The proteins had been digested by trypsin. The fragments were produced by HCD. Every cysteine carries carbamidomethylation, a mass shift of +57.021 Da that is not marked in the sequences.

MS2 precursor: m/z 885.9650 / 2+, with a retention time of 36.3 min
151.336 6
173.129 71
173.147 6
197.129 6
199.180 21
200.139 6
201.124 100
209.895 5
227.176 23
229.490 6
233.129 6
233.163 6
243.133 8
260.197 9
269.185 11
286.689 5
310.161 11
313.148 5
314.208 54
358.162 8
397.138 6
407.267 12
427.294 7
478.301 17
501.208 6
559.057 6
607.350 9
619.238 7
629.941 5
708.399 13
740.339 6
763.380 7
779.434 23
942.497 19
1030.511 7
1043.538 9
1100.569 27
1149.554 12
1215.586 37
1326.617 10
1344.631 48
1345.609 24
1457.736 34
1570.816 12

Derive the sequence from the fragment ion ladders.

The neutral mass of the precursor (m/z 885.9650, 2+) is 1769.915 Da.

For the y series, read from the C-terminus and start from water plus a proton (19.018):
y2 260.197: +241.179 = maybe K + L/I; order not shown
y3 407.267: +147.070 = F
y4 478.301: +71.034 = A
y5 607.350: +129.049 = E
y6 708.399: +101.049 = T
y7 779.434: +71.035 = A
y8 942.497: +163.063 = Y
y9 1043.538: +101.041 = T
y10 1100.569: +57.031 = G
y11 1215.586: +115.017 = D
y12 1344.631: +129.045 = E
y14 1570.816: +226.185 = perhaps L/I + L/I
What is left from the last y ion to MH+: 200.11 = maybe L/I + S, or T + V; order not shown

b series | from N-terminus | start H+ (1.007):
b2 201.124: +200.117 = maybe L/I + S, or T + V; order not shown
b3 314.208: +113.084 = L/I
b4 427.294: +113.086 = L/I

These singly charged ions give only part of the sequence: (200.117 Da)LLEDGTYATEAF(241.179 Da). L stands for leucine or isoleucine, which have the same mass.

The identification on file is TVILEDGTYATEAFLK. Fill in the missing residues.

The gap of 200.117 is TV, calculated 200.116.
The gap of 241.179 is LK, calculated 241.179.
Peptide mass: 1769.909 Da (calculated).

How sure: very high
Peak identities: 173.13 is a(2), 199.18 is IL-CO internal, 201.12 is b(2), 227.18 is IL internal, 243.13 is LE internal, 260.20 is y(2), 314.21 is b(3), 358.16 is LED internal, 407.27 is y(3), 427.29 is b(4), 478.30 is y(4), 607.35 is y(5), 708.40 is y(6), 779.43 is y(7), 942.50 is y(8), 1043.54 is y(9), 1100.57 is y(10), 1215.59 is y(11), 1326.62 is y(12)-H2O, 1344.63 is y(12), 1457.74 is y(13), 1570.82 is y(14)